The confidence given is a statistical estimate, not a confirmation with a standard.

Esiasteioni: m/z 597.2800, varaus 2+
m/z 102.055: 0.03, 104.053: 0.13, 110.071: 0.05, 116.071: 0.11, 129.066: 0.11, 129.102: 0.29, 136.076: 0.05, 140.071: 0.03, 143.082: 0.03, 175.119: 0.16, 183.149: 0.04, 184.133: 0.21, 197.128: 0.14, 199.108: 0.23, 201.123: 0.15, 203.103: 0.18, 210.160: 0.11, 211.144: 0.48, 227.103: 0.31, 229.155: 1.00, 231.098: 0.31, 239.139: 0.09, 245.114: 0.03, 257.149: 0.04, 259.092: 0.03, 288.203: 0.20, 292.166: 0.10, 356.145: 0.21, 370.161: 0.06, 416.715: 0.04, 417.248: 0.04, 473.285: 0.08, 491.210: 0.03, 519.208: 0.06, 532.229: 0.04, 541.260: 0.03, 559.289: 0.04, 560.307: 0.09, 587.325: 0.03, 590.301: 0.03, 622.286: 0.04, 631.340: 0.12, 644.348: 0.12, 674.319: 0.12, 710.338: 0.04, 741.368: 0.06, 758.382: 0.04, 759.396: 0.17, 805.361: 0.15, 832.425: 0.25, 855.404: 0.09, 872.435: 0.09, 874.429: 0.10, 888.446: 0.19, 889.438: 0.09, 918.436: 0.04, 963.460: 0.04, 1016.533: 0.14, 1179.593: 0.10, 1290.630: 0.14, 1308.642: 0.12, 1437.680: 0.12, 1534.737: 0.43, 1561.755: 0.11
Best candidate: no confident match
Observed mass: 1192.545 Da

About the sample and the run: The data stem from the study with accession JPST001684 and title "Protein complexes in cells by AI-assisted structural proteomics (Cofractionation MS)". The biological material was derived from Bacillus subtilis subsp. subtilis str. 168. Sample details: strain: 168. Cleavage enzyme: trypsin. Data acquired on Q Exactive.